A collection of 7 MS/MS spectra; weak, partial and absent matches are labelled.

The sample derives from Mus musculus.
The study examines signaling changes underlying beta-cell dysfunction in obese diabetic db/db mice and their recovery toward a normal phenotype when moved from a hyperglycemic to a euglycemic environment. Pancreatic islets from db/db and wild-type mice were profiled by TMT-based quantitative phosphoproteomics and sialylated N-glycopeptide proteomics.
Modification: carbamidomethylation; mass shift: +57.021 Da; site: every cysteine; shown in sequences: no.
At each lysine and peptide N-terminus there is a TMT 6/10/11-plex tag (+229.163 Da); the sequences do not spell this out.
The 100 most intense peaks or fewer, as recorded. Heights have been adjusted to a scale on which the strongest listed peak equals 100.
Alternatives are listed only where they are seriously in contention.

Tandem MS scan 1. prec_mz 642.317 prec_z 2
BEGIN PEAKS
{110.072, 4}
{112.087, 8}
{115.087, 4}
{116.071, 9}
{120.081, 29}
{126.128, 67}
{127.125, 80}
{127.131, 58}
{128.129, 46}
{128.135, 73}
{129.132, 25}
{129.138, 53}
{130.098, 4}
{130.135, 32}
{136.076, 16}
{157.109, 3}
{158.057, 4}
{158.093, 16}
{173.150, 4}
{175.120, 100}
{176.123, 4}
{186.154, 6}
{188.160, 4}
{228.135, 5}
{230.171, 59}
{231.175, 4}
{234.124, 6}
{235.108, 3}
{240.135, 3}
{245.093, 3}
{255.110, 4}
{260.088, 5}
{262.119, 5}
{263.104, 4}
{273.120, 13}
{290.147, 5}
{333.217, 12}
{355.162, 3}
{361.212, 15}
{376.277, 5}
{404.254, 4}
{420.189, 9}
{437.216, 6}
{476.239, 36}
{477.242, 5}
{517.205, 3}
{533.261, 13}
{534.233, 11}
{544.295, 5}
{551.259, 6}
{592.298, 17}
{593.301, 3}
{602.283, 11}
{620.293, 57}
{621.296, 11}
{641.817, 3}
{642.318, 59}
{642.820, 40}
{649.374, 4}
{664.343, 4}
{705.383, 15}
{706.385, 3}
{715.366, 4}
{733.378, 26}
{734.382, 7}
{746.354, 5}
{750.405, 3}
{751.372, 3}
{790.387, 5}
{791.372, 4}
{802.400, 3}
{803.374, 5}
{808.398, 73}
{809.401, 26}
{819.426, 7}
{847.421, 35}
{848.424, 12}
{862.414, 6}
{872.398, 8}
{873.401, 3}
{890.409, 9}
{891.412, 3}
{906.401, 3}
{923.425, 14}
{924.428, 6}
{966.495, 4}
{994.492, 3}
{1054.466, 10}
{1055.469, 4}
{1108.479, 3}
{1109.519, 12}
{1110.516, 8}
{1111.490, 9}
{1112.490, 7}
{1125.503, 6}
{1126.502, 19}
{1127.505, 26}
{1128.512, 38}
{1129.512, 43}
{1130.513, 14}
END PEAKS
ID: MDGSLNFN[Deamidated]R (0.99)
Mods: deamidation on N8; Intensity explained: 80%; Backbone bonds with an ion: 8 of 8; Taxon: Mus musculus
Marked peaks: 175.120 y(1)+, 127.125 reporter, 128.135 reporter, 808.398 y(7)+, 126.128 reporter, 230.171 tag ion, 642.318 parent++, 127.131 reporter, 620.293 b(4)+, 129.138 reporter, 128.129 reporter, 642.820 parent++ iso1, 476.239 b(2)+, 847.421 b(6)+, 130.135 reporter, 120.081 immonium F, 733.378 b(5)+, 809.401 y(7)+ iso1, 129.132 reporter, 592.298 a(4)+, 158.093 y(1)-NH3+, 361.212 b(1)+, 705.383 a(5)+, 923.425 y(8)+, 533.261 b(3)+, 273.120 y(2)-NH3+, 848.424 b(6)+ iso1, 333.217 a(1)+, 1109.519 b(8)+, 602.283 b(4)-H2O+, 621.296 b(4)+ iso1, 534.233 y(4)-NH3+, 420.189 y(3)-NH3+, 1110.516 b(8)+ iso1, 112.087 immonium R-NH3, 819.426 a(6)+, 734.382 b(5)+ iso1, 551.259 y(4)+, 924.428 y(8)+ iso1, 437.216 y(3)+, 234.124 int NF-CO, 228.135 int LN, 290.147 y(2)+, 477.242 b(2)+ iso1, 790.387 y(7)-H2O+, 260.088 int DGS, 262.119 int NF, 263.104 int FN[Deamidated], 176.123 y(1)+ iso1, 664.343 y(5)+, 231.175 tag ion iso1, 791.372 y(7)-NH3+, 715.366 b(5)-H2O+, 966.495 a(7)+, 706.385 a(5)+ iso1, 994.492 b(7)+, 593.301 a(4)+ iso1, 235.108 int FN[Deamidated]-CO, 906.401 y(8)-NH3+, 751.372 y(6)+, 157.109 y(1)-H2O+

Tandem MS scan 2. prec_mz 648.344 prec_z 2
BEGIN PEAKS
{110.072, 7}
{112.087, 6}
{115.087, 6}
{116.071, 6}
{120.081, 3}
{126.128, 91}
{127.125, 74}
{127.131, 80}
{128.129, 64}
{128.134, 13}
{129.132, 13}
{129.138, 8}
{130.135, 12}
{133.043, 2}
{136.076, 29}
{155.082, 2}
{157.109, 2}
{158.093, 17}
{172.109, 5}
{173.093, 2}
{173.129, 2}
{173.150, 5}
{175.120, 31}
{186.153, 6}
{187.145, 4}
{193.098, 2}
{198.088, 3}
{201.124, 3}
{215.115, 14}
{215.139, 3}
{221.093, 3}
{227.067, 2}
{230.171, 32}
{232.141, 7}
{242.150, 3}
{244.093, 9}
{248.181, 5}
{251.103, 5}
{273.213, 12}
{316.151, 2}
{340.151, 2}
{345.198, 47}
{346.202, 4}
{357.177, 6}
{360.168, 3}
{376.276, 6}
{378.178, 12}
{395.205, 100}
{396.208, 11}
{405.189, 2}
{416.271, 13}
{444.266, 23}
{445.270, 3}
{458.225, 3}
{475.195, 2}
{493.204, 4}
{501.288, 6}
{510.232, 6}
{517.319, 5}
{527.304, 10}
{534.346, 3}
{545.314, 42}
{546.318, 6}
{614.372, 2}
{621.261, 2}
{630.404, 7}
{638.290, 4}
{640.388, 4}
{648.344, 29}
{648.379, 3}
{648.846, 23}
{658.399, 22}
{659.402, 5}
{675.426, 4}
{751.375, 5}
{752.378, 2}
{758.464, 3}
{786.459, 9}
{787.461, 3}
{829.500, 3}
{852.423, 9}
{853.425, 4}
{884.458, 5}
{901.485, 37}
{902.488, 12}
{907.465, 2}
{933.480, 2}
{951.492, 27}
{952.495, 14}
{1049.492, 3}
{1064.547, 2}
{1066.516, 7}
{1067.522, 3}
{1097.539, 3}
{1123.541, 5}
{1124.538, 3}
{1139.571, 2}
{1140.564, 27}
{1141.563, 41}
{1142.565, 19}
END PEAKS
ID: N[Deamidated]VTLQDYGR (0.99)
Mods: deamidation on N1; Intensity explained: 82%; Backbone bonds with an ion: 8 of 8; Taxon: Mus musculus
Marked peaks: 395.205 y(3)+, 126.128 reporter, 127.131 reporter, 127.125 reporter, 128.129 reporter, 345.198 b(1)+, 545.314 b(3)+, 901.485 b(6)+, 230.171 tag ion, 175.120 y(1)+, 648.344 parent++, 136.076 immonium Y, 951.492 y(8)+, 444.266 b(2)+, 648.846 parent++ iso1, 658.399 b(4)+, 158.093 y(1)-NH3+, 952.495 y(8)+ iso1, 215.115 y(2)-NH3+, 128.134 reporter, 416.271 a(2)+, 129.132 reporter, 902.488 b(6)+ iso1, 378.178 y(3)-NH3+, 130.135 reporter, 396.208 y(3)+ iso1, 527.304 b(3)-H2O+, 786.459 b(5)+, 852.423 y(7)+, 244.093 int QD, 129.138 reporter, 232.141 y(2)+, 630.404 a(4)+, 546.318 b(3)+ iso1, 112.087 immonium R-NH3, 357.177 int LQD, 510.232 y(4)+, 884.458 b(6)-NH3+, 517.319 a(3)+, 751.375 y(6)+, 659.402 b(4)+ iso1, 640.388 b(4)-H2O+, 187.145 int TL-CO, 853.425 y(7)+ iso1, 346.202 b(1)+ iso1, 493.204 y(4)-NH3+, 638.290 y(5)+, 787.461 b(5)+ iso1, 221.093 int YG, 758.464 a(5)+, 445.270 b(2)+ iso1, 215.139 int TL, 458.225 int TLQD, 242.150 int LQ, 201.124 int VT, 621.261 y(5)-NH3+, 1064.547 b(7)+, 157.109 y(1)-H2O+, 933.480 y(8)-H2O+, 193.098 int YG-CO, 173.129 int VT-CO, 752.378 y(6)+ iso1

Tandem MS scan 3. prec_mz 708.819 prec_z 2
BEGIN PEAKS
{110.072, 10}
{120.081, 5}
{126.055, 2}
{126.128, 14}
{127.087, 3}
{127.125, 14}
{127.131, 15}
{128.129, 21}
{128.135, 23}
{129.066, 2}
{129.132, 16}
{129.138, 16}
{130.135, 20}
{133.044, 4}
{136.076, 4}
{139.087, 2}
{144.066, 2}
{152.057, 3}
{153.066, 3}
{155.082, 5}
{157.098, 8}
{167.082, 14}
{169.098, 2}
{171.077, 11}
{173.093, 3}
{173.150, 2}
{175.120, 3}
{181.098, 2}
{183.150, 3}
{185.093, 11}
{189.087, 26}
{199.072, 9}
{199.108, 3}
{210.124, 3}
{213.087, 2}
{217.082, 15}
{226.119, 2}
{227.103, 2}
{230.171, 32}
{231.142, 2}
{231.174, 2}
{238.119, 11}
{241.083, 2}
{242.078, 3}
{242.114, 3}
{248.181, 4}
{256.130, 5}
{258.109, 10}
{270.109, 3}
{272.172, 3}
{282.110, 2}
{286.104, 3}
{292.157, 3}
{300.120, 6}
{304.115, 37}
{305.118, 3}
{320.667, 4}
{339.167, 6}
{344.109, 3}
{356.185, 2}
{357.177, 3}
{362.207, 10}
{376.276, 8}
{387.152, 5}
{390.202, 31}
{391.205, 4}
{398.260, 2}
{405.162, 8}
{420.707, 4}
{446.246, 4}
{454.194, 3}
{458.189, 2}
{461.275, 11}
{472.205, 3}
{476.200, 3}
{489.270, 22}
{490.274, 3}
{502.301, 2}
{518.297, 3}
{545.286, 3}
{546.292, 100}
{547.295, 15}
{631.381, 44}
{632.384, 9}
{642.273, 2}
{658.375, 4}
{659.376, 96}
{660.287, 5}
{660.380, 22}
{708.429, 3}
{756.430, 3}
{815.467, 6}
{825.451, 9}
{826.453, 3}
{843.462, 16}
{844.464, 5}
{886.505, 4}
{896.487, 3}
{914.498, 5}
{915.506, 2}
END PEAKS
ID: CVGLPSATDT[Phospho]S (0.65); alternatively CVGLPSATDTS[Phospho] (0.30)
Taxon: Mus musculus
Marked peaks under the best match: 546.292 b(3)+, 659.376 b(4)+, 631.381 a(4)+, 304.115 y(3)-H3PO4+, 230.171 tag ion, 390.202 b(1)+, 189.087 y(2)-H3PO4+, 128.135 reporter, 660.380 b(4)+ iso1, 489.270 b(2)+, 128.129 reporter, 130.135 reporter, 843.462 b(6)+, 129.138 reporter, 129.132 reporter, 127.131 reporter, 217.082 int TD, 547.295 b(3)+ iso1, 127.125 reporter, 167.082 int PS-H2O, 126.128 reporter, 238.119 int PSA-H2O, 185.093 int PS, 461.275 a(2)+, 362.207 a(1)+, 632.384 a(4)+ iso1, 199.072 int TD-H2O, 825.451 b(6)-H2O+, 157.098 int VG, 405.162 y(4)-H3PO4+, 815.467 a(6)+, 914.498 b(7)+, 256.130 int PSA, 155.082 int AT-H2O, 660.287 y(7)-H3PO4+, 844.464 b(6)+ iso1, 133.044 immonium C(cam), 886.505 a(7)+, 391.205 b(1)+ iso1, 472.205 int PSATD, 826.453 b(6)-H2O+ iso1, 357.177 int PSAT, 756.430 b(5)+, 896.487 b(7)-H2O+, 490.274 b(2)+ iso1, 173.093 int AT, 518.297 a(3)+, 305.118 y(3)-H3PO4+ iso1, 476.200 y(5)-H3PO4+, 231.174 tag ion iso1, 915.506 b(7)+ iso1

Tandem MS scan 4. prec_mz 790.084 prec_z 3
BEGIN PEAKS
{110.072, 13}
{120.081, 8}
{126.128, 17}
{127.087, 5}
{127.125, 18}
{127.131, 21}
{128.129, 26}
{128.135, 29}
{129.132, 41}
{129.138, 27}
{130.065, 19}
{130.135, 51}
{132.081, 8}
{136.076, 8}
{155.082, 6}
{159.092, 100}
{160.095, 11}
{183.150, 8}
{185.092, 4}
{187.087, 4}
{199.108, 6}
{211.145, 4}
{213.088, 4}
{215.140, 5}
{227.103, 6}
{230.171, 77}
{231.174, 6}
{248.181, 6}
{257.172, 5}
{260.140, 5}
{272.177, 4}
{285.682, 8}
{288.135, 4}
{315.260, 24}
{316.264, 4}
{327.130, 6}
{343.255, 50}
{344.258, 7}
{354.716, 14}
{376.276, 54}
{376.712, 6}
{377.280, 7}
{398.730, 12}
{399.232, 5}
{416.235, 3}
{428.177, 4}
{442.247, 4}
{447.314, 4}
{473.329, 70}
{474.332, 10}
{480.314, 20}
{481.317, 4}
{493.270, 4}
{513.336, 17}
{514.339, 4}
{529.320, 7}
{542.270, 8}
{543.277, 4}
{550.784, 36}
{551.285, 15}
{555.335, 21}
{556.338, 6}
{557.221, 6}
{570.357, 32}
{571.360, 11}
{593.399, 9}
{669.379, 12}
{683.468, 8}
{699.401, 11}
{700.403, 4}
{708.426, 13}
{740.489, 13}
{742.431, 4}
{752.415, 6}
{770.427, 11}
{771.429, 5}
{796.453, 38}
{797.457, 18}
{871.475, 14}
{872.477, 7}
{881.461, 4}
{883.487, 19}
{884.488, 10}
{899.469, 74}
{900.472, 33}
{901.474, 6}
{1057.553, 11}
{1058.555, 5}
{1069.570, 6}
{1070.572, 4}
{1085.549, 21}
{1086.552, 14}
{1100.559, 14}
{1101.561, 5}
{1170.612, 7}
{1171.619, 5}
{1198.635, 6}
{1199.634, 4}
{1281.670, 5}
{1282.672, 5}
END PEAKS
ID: IPN[Deamidated]NTQ[Deamidated]WITWSPEGHK (0.95)
Mods: deamidation on N3 and deamidation on Q6; Intensity explained: 76%; Backbone bonds with an ion: 14 of 15; Taxon: Mus musculus
Marked peaks: 159.092 immonium W, 230.171 tag ion, 899.469 b(6)+, 376.276 y(1)+, 130.135 reporter, 343.255 b(1)+, 129.132 reporter, 796.453 y(5)+, 900.472 b(6)+ iso1, 570.357 y(3)+, 128.135 reporter, 129.138 reporter, 128.129 reporter, 315.260 a(1)+, 555.335 b(3)+, 1085.549 b(7)+, 127.131 reporter, 883.487 y(6)+, 797.457 y(5)+ iso1, 127.125 reporter, 126.128 reporter, 513.336 y(2)+, 1086.552 b(7)+ iso1, 871.475 a(6)+, 110.072 immonium H, 669.379 b(4)+, 398.730 y(5)++, 160.095 immonium W iso1, 770.427 b(5)+, 699.401 y(4)+, 1057.553 a(7)+, 571.360 y(3)+ iso1, 884.488 y(6)+ iso1, 285.682 y(3)++, 1170.612 y(8)+, 872.477 a(6)+ iso1, 377.280 y(1)+ iso1, 344.258 b(1)+ iso1, 556.338 b(3)+ iso1, 1069.570 y(7)+, 557.221 int PN[Deamidated]NTQ[Deamidated], 327.130 int PN[Deamidated]N, 199.108 int PE-CO, 901.474 b(6)+ iso2, 1198.635 b(8)+, 227.103 int PE, 231.174 tag ion iso1, 752.415 b(5)-H2O+, 257.172 y(2)++, 1058.555 a(7)+ iso1, 215.140 int IT, 771.429 b(5)+ iso1, 1282.672 b(9)-H2O+ iso1, 1171.619 y(8)+ iso1, 260.140 int TW-CO, 399.232 y(5)++ iso1, 1281.670 b(9)-H2O+, 700.403 y(4)+ iso1, 288.135 int TW, 213.088 int PN[Deamidated], 514.339 y(2)+ iso1, 185.092 int SP, 1070.572 y(7)+ iso1, 742.431 a(5)+, 428.177 int PN[Deamidated]NT, 316.264 a(1)+ iso1, 442.247 y(6)++, 1199.634 b(8)+ iso1, 881.461 b(6)-H2O+

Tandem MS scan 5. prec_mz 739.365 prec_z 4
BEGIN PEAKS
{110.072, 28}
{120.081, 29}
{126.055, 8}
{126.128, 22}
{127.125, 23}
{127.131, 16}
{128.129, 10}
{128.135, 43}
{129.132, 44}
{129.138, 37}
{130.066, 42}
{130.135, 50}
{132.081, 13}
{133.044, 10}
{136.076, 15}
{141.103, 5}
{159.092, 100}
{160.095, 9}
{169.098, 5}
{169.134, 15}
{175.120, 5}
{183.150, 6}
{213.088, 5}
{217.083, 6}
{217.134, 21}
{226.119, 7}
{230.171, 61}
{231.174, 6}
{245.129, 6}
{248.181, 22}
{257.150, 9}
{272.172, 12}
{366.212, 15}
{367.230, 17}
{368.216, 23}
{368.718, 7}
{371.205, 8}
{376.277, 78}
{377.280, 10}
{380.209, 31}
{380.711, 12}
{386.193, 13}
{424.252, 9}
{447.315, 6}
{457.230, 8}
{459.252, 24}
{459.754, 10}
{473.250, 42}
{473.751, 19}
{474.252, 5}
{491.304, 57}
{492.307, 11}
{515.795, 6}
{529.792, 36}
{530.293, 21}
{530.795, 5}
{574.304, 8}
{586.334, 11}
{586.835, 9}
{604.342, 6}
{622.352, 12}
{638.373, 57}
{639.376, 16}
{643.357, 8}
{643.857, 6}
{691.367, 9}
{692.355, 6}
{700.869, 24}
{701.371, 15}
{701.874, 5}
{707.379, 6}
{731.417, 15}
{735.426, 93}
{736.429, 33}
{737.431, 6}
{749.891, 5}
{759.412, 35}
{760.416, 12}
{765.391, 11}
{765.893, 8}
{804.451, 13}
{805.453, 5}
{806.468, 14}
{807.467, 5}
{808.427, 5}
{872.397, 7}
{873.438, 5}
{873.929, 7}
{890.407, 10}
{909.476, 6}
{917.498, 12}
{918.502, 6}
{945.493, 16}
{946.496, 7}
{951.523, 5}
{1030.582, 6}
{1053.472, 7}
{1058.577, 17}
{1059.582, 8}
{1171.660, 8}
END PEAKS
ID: HGPTHWLLNN[Deamidated]ETDCGWAPFDK (0.90); alternatively HGPTHWLLN[Deamidated]NETDCGWAPFDK (0.10)
Mods: deamidation on N10; Intensity explained: 81%; Backbone bonds with an ion: 15 of 20; Taxon: Mus musculus
Marked peaks under the best match: 159.092 immonium W, 735.426 y(4)+, 376.277 y(1)+, 230.171 tag ion, 491.304 y(2)+, 638.373 y(3)+, 130.135 reporter, 129.132 reporter, 128.135 reporter, 473.250 b(6)++, 129.138 reporter, 529.792 b(7)++, 759.412 b(5)+, 736.429 y(4)+ iso1, 380.209 b(5)++, 120.081 immonium F, 110.072 immonium H, 700.869 b(10)++, 368.216 y(4)++, 127.125 reporter, 126.128 reporter, 217.134 int PF-CO, 530.293 b(7)++ iso1, 473.751 b(6)++ iso1, 367.230 b(1)+, 1058.577 b(7)+, 945.493 b(6)+, 127.131 reporter, 639.376 y(3)+ iso1, 701.371 b(10)++ iso1, 731.417 a(5)+, 806.468 y(5)+, 622.352 b(4)+, 917.498 a(6)+, 760.416 b(5)+ iso1, 380.711 b(5)++ iso1, 586.334 b(8)++, 765.391 b(11)++, 492.307 y(2)+ iso1, 128.129 reporter, 377.280 y(1)+ iso1, 133.044 immonium C(cam), 586.835 b(8)++ iso1, 424.252 b(2)+, 160.095 immonium W iso1, 643.357 b(9)++, 1059.582 b(7)+ iso1, 765.893 b(11)++ iso1, 371.205 b(5)-H2O++, 1171.660 b(8)+, 368.718 y(4)++ iso1, 946.496 b(6)+ iso1, 643.857 b(9)++ iso1, 692.355 b(10)-NH3++, 918.502 a(6)+ iso1, 737.431 y(4)+ iso2, 217.083 int TD, 1030.582 a(7)+, 604.342 b(4)-H2O+, 231.174 tag ion iso1, 245.129 int PF, 701.874 b(10)++ iso2, 530.795 b(7)++ iso2, 807.467 y(5)+ iso1, 141.103 int AP-CO, 169.098 int AP, 474.252 b(6)++ iso2

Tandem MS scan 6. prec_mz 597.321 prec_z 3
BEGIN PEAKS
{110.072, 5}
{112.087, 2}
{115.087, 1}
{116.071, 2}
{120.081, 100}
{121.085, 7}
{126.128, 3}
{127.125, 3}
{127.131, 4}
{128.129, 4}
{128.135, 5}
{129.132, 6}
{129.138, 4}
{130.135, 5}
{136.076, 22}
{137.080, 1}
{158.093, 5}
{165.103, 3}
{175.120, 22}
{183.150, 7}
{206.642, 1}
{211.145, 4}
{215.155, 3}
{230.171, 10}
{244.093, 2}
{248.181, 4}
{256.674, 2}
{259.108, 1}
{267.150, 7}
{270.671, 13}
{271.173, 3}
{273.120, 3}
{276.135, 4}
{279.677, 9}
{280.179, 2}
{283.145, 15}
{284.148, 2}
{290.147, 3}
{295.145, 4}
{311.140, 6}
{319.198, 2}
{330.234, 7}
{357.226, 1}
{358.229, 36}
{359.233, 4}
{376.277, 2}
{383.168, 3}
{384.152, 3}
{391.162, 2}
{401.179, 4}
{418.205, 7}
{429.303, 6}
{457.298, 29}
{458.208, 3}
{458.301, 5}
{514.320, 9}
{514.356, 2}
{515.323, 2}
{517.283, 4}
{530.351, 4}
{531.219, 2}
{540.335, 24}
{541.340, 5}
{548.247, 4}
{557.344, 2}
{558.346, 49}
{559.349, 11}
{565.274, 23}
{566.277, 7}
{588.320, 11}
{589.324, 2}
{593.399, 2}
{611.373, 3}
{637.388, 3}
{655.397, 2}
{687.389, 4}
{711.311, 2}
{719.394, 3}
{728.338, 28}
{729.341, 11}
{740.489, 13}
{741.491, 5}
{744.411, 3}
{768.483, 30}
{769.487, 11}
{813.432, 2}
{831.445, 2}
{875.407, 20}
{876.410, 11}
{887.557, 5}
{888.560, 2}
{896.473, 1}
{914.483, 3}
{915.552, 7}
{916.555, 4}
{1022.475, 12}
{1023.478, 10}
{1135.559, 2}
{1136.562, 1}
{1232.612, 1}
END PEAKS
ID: QVTPLFFYFQN[Deamidated]R (0.99)
Mods: deamidation on N11; Intensity explained: 85%; Backbone bonds with an ion: 11 of 11; Taxon: Mus musculus
Marked peaks: 120.081 immonium F, 558.346 b(3)+, 358.229 b(1)+, 768.483 b(5)+, 457.298 b(2)+, 728.338 y(5)+, 540.335 b(3)-H2O+, 565.274 y(4)+, 136.076 immonium Y, 175.120 y(1)+, 875.407 y(6)+, 283.145 int FY-CO, 740.489 a(5)+, 1022.475 y(7)+, 769.487 b(5)+ iso1, 729.341 y(5)+ iso1, 876.410 y(6)+ iso1, 559.349 b(3)+ iso1, 1023.478 y(7)+ iso1, 230.171 tag ion, 915.552 b(6)+, 418.205 y(3)+, 183.150 int PL-CO, 566.277 y(4)+ iso1, 267.150 int FF-CO, 121.085 immonium F iso1, 330.234 a(1)+, 311.140 int FY, 429.303 a(2)+, 129.132 reporter, 130.135 reporter, 541.340 b(3)-H2O+ iso1, 458.301 b(2)+ iso1, 887.557 a(6)+, 128.135 reporter, 158.093 y(1)-NH3+, 741.491 a(5)+ iso1, 276.135 int FQ, 401.179 y(3)-NH3+, 916.555 b(6)+ iso1, 295.145 int FF, 211.145 int PL, 128.129 reporter, 359.233 b(1)+ iso1, 127.131 reporter, 530.351 a(3)+, 129.138 reporter, 548.247 y(4)-NH3+, 126.128 reporter, 273.120 y(2)-NH3+, 127.125 reporter, 290.147 y(2)+, 637.388 b(4)-H2O+, 458.208 int FFY, 244.093 int QN[Deamidated], 888.560 a(6)+ iso1, 284.148 int FY-CO iso1, 655.397 b(4)+, 711.311 y(5)-NH3+, 1135.559 y(8)+, 391.162 int FQN[Deamidated], 112.087 immonium R-NH3, 1232.612 y(9)+, 137.080 immonium Y iso1, 1136.562 y(8)+ iso1

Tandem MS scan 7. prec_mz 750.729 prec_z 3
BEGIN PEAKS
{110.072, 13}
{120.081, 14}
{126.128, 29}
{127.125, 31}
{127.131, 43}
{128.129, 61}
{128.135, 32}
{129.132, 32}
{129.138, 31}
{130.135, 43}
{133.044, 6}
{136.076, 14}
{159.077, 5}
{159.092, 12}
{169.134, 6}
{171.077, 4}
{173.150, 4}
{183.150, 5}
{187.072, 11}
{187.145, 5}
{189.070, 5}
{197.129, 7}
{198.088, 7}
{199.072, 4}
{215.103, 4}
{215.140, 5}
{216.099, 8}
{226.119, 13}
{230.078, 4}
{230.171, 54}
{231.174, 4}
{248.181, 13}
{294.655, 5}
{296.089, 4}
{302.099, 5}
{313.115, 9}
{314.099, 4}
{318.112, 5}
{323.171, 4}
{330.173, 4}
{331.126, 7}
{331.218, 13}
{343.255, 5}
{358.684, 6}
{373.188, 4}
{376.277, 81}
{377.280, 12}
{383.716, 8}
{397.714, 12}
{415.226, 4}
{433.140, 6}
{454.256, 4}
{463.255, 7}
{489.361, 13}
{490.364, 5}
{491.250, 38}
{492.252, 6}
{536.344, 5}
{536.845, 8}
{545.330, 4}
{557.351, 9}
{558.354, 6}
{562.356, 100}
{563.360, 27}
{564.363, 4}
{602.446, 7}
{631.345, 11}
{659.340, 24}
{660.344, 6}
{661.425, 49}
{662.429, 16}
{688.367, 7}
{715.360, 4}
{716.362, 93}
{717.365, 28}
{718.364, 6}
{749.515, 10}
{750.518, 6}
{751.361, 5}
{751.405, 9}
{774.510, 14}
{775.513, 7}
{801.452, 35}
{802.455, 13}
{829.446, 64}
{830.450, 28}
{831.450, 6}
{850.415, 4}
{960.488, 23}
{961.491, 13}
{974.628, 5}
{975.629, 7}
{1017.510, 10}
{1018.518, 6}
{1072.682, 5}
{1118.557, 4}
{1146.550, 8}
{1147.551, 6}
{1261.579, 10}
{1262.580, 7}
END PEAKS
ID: TCPAGIMGEN[Deamidated]NTLVWK (0.85); alternatively TCPAGIMGENN[Deamidated]TLVWK (0.15)
Mods: deamidation on N10; Intensity explained: 83%; Backbone bonds with an ion: 13 of 15; Taxon: Mus musculus
Marked peaks under the best match: 562.356 y(2)+, 716.362 b(5)+, 376.277 y(1)+, 829.446 b(6)+, 128.129 reporter, 230.171 tag ion, 661.425 y(3)+, 130.135 reporter, 127.131 reporter, 491.250 b(2)+, 801.452 a(6)+, 128.135 reporter, 129.132 reporter, 127.125 reporter, 129.138 reporter, 126.128 reporter, 830.450 b(6)+ iso1, 717.365 b(5)+ iso1, 563.360 y(2)+ iso1, 659.340 b(4)+, 960.488 b(7)+, 662.429 y(3)+ iso1, 774.510 y(4)+, 226.119 int PAG, 802.455 a(6)+ iso1, 961.491 b(7)+ iso1, 331.218 b(1)+, 159.092 immonium W, 377.280 y(1)+ iso1, 631.345 a(4)+, 187.072 int GE, 1017.510 b(8)+, 1261.579 b(10)+, 313.115 int N[Deamidated]NT-H2O, 216.099 int NT, 1146.550 b(9)+, 463.255 a(2)+, 197.129 int TL-H2O, 1262.580 b(10)+ iso1, 775.513 y(4)+ iso1, 688.367 a(5)+, 198.088 int NT-H2O, 331.126 int N[Deamidated]NT, 831.450 b(6)+ iso2, 1147.551 b(9)+ iso1, 660.344 b(4)+ iso1, 492.252 b(2)+ iso1, 718.364 b(5)+ iso2, 133.044 immonium C(cam), 1018.518 b(8)+ iso1, 433.140 int MGEN[Deamidated], 159.077 int GE-CO, 187.145 int TL-CO, 215.140 int TL, 189.070 int MG, 302.099 int GEN[Deamidated], 318.112 int MGE, 231.174 tag ion iso1, 373.188 int AGIM, 1118.557 a(9)+, 230.078 int N[Deamidated]N, 545.330 y(2)-NH3+, 564.363 y(2)+ iso2